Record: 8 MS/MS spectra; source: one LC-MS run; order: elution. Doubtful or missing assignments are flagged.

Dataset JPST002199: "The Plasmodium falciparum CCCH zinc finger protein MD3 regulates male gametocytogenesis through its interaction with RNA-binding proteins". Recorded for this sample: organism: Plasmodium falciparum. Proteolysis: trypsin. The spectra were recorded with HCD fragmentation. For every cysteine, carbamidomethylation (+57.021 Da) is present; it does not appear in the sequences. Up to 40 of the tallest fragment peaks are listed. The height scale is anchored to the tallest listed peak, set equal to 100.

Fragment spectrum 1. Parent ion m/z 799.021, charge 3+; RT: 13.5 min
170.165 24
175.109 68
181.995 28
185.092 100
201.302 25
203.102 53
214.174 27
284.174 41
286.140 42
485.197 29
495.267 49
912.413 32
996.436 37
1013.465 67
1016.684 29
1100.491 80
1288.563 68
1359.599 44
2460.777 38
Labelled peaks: {"y2 +HK": 284.174, "y4 +PN": 495.267, "y8": 912.413, "y9 +T": 1013.465, "y10 +S": 1100.491, "y12 +ST": 1288.563, "y13 +A": 1359.599, "b2 +TT": 203.102, "y9-NH3": 996.436, "b2-H2O": 185.092, "b3-H2O": 286.140, "a2": 175.109}
Putative peptide: TTTTTTNDAEASTSTSSENPNHK (0.90)
Explained intensity: 77%; Bonds covered: 8 of 22; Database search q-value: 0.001; Peptide ends: one end was not made by the enzyme

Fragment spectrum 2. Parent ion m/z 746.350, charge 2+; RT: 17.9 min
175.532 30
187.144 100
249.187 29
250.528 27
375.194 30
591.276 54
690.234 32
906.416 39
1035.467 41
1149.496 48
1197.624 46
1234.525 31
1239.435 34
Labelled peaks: {"y3 +NNK": 375.194, "y5 +TD": 591.276, "y8 +DSI": 906.416, "y9 +E": 1035.467, "y10 +N": 1149.496, "a2": 187.144}
Putative peptide: TLQNEDSITDNNK (0.90)
Explained intensity: 58%; Bonds covered: 5 of 12; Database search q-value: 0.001; Peptide ends: one end was not made by the enzyme

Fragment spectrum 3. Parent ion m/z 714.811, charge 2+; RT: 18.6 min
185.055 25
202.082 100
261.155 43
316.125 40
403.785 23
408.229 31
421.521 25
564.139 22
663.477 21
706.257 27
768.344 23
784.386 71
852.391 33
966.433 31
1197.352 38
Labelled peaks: no ion series assigned
Putative peptide: not identified

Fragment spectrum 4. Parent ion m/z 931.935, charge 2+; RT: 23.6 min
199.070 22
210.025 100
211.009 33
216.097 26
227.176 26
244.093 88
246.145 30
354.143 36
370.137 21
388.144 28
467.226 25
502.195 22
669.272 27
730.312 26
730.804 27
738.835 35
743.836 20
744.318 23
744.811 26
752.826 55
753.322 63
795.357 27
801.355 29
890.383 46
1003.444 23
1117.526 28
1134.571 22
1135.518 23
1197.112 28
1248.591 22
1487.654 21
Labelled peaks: {"y2 +LN": 246.145, "y10": 1134.571, "y11 +N": 1248.591, "b2 +NE": 244.093, "b4 +GS": 388.144, "b5 +N": 502.195, "b14++": 752.826, "y10-NH3": 1117.526, "b4-H2O": 370.137, "b14-NH3++": 744.318, "a2": 216.097, "int(SEH)": 354.143, "int(SEHI)": 467.226, "b14++ M+1": 753.322}
Putative peptide: NEGSNINGEHVSEHILN (0.90)
Explained intensity: 47%; Bonds covered: 7 of 16; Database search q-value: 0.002; Peptide ends: one end was not made by the enzyme

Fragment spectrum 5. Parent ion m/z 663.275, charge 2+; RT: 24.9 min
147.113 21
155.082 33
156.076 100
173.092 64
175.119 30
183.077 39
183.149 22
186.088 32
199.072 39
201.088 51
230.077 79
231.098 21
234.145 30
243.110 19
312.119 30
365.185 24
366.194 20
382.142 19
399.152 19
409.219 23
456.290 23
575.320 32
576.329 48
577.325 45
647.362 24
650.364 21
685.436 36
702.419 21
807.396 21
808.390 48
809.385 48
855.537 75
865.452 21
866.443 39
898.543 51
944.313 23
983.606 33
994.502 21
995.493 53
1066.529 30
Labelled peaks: {"y1 +H": 156.076, "b2 +ND": 230.077, "b8": 944.313}
Putative peptide: NDEHDMSDILH (0.50)

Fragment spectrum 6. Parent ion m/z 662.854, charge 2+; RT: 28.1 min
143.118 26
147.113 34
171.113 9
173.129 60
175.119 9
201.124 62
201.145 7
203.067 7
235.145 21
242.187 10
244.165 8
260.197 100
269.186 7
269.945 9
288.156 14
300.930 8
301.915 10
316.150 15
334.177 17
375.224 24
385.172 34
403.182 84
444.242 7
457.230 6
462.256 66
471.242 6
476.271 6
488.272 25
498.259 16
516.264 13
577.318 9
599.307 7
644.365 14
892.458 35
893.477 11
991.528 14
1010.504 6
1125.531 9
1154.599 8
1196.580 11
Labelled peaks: {"y1 +K": 147.113, "y3 +VE": 375.224, "y4 +T": 476.271, "y5 +T": 577.318, "y8 +SEV": 892.458, "y9 +V": 991.528, "y10 +Y": 1154.599, "b2 +GI": 171.113, "b3 +Y": 334.177, "a2": 143.118, "int(VSE)": 316.150}
Putative peptide: GIYVSEVTTVEK (0.99)
Explained intensity: 23%; Bonds covered: 7 of 11; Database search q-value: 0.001; Peptide ends: one end was not made by the enzyme

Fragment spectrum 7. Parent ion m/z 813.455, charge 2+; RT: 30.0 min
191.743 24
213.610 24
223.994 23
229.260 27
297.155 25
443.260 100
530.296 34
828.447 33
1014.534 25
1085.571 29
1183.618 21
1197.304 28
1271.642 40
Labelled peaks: {"y4": 443.260, "y5 +S": 530.296, "y8 +GQL": 828.447, "y9 +W": 1014.534, "y10 +A": 1085.571, "y12 +GE": 1271.642, "int(PAQ)": 297.155}
Putative peptide: KLIGEAWGQLSPAQK (0.90)
Explained intensity: 66%; Bonds covered: 6 of 14; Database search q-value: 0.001; Peptide ends: one end was not made by the enzyme

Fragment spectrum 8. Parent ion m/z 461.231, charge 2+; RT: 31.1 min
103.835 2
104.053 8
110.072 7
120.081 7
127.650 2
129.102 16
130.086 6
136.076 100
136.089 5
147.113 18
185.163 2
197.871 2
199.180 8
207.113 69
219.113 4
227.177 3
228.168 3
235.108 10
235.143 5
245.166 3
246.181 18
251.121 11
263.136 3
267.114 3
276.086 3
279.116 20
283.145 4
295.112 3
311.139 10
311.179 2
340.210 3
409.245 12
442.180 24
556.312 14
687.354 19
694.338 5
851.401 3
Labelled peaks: {"y1 +K": 147.113, "y2 +V": 246.181, "y3 +Y": 409.245, "y4 +F": 556.312, "y5 +M": 687.354, "b2 +AY": 235.108, "y1-H2O": 129.102, "y1-NH3": 130.086, "a2": 207.113, "int(MF-CO)": 251.121, "int(YM-CO)": 267.114, "int(MF)": 279.116, "int(FY-CO)": 283.145, "int(YM)": 295.112, "int(FY)": 311.139, "int(YMF)": 442.180, "immonium M": 104.053, "immonium F": 120.081, "immonium Y": 136.076}
Putative peptide: AYMFYVK (0.99)
Explained intensity: 86%; Bonds covered: 5 of 6; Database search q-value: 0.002; Peptide ends: one end was not made by the enzyme